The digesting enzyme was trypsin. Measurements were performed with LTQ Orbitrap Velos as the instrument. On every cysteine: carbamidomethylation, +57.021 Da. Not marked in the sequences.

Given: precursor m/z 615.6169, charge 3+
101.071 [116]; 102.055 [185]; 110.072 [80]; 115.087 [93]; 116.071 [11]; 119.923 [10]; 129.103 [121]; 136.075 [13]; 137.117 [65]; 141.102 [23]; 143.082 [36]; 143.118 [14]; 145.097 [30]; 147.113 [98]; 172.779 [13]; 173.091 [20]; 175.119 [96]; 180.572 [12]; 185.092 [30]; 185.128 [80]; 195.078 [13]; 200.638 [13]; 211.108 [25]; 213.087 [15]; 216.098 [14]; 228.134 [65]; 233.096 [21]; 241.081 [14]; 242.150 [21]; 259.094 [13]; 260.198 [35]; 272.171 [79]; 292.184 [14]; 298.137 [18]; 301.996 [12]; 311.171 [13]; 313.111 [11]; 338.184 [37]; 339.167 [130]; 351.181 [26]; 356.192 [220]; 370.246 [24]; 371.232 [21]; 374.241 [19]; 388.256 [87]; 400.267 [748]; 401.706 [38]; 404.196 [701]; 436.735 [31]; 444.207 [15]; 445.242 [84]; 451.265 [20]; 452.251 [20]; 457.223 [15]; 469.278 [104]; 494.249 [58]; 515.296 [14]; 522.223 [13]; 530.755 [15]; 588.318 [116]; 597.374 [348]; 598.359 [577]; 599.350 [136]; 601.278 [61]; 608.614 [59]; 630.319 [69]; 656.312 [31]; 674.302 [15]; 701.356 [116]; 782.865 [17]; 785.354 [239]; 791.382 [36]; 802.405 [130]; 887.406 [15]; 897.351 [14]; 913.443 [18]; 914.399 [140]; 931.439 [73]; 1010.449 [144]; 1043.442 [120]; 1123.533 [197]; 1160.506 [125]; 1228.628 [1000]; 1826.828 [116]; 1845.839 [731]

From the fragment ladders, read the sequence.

For precursor m/z 615.6169 and charge 3+: neutral mass 1843.829 Da.

The y series is read from the C-terminus and starts from water plus a proton (19.018):
y1 147.113: +128.095 = K
y3 400.267: +253.154 = a gap, perhaps P + R
y4 515.296: +115.029 = D
y5 630.319: +115.023 = D
y6 701.356: +71.037 = A
y7 802.405: +101.049 = T
y8 931.439: +129.034 = E
Remaining mass between the last y ion and MH+: 913.40 = a gap of unknown composition

b series, N-terminal residue first, counted from a proton (1.007):
b2 143.082: +142.075 = perhaps A + A
b? 656.312: +513.230 = a gap of unknown composition
b? 785.354: +129.042 = E
b? 914.399: +129.045 = E
b? 1043.442: +129.043 = E

That gives [gap 142.075][gap 513.230]EEETADD[gap 253.154]K; these steps do not settle the rest.

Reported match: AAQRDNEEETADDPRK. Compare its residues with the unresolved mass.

The gap of 142.075 is AA, calculated 142.074.
The gap of 513.230 is QRDN, calculated 513.230.
The gap of 253.154 is PR, calculated 253.154.
The whole peptide comes to 1843.830 Da, against 1843.829 measured.

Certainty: 0.99
Peak assignments: 101.071 is immonium Q; 102.055 is immonium E; 115.087 is a2; 129.103 is y1-H2O; 143.082 is b2; 147.113 is y1; 200.638 is y3^2+; 351.181 is y6^2+; 400.267 is y3; 401.706 is y7^2+; 457.223 is y8-H2O^2+; 515.296 is y4; 522.223 is b9^2+; 530.755 is y9^2+; 630.319 is y5; 656.312 is b6; 701.356 is y6; 785.354 is b7; 802.405 is y7; 887.406 is y15^2+; 913.443 is y8-H2O; 914.399 is b8; 931.439 is y8; 1043.442 is b9